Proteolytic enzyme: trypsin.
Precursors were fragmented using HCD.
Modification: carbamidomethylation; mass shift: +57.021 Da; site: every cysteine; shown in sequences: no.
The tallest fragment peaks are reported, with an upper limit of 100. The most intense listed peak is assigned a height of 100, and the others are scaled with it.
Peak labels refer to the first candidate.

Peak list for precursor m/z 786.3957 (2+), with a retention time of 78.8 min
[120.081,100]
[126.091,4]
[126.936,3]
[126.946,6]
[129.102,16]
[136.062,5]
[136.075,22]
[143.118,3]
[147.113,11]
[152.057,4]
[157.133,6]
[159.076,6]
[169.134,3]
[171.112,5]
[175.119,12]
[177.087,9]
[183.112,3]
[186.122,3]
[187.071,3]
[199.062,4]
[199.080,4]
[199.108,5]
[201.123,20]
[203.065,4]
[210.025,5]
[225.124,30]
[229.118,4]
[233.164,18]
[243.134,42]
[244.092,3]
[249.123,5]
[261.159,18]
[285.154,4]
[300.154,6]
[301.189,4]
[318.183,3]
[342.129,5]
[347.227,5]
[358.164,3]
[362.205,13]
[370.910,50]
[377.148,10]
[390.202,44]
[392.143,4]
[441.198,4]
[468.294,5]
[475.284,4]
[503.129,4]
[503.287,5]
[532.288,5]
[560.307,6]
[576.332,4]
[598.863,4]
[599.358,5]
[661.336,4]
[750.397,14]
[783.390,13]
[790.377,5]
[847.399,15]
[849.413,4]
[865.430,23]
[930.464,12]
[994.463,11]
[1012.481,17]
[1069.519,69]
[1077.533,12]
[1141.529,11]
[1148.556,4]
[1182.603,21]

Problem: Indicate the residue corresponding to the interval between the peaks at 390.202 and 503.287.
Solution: With a residue mass of 113.084, leucine or isoleucine (L/I) matches the gap of 113.085.

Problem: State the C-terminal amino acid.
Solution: K, lysine.

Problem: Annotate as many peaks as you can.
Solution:
  120.08 imm. F
  129.10 y1-H2O
  136.08 imm. Y
  143.12 internal-LG-CO
  147.11 y1
  171.11 internal-LG
  183.11 internal-SL-H2O
  201.12 internal-SL
  203.07 internal-DS
  318.18 internal-LGF
  347.23 y3
  362.21 a3
  390.20 b3
  475.28 y4
  503.29 b4
  560.31 b5
  576.33 y5
  750.40 y7
  847.40 y8-H2O
  865.43 y8
  1012.48 y9
  1069.52 y10
  1182.60 y11

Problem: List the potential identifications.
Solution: (ac)-ALYLGFDSSTQSLK [90%]

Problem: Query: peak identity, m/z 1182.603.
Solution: The peak at m/z 1182.603 is assigned to y11, which represents the last 11 residues (LGFDSSTQSLK), charge 1+.